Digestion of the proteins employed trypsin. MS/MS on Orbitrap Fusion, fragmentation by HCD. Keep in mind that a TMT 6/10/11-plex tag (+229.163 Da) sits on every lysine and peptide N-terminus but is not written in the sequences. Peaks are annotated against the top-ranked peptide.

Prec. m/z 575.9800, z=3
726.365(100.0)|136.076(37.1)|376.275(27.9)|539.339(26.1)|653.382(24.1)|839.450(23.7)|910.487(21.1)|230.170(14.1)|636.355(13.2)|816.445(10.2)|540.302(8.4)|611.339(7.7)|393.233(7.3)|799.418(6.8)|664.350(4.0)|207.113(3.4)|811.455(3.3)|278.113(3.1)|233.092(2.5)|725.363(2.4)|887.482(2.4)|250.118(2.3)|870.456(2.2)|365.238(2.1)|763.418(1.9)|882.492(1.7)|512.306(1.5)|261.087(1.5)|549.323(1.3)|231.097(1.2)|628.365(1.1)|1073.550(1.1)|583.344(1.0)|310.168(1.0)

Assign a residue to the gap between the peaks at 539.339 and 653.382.
Measured gap 114.043 versus residue mass 114.043: a match to asparagine (N).

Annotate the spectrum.
| m/z | ion |
|---|---|
| 376.275 | y1 |
| 539.339 | y2 |
| 653.382 | y3 |
| 816.445 | y4 |
| 887.482 | y5 |
| 393.233 | b1 |
| 540.302 | b2 |
| 611.339 | b3 |
| 726.365 | b4 |
| 839.450 | b5 |
| 910.487 | b6 |
| 1073.550 | b7 |
| 636.355 | y3-NH3 |
| 799.418 | y4-NH3 |
| 870.456 | y5-NH3 |
| 365.238 | a1 |
| 512.306 | a2 |
| 583.344 | a3 |
| 811.455 | a5 |
| 882.492 | a6 |
| 250.118 | internal-YN-CO |
| 278.113 | internal-YN |
| 136.076 | imm(Y) |
| 230.170 | cleaved tag |

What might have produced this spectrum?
{"YFADIAYNYK": "firm, 99%"}

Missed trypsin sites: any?
No, none.

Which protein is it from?
Protein henna (Hn, P17276), residues 159 to 168 (other genes whose proteins hold it: 1).

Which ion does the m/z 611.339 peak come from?
Identity of m/z 611.339: b3 - the first 3 residues (YFA), charge 1+.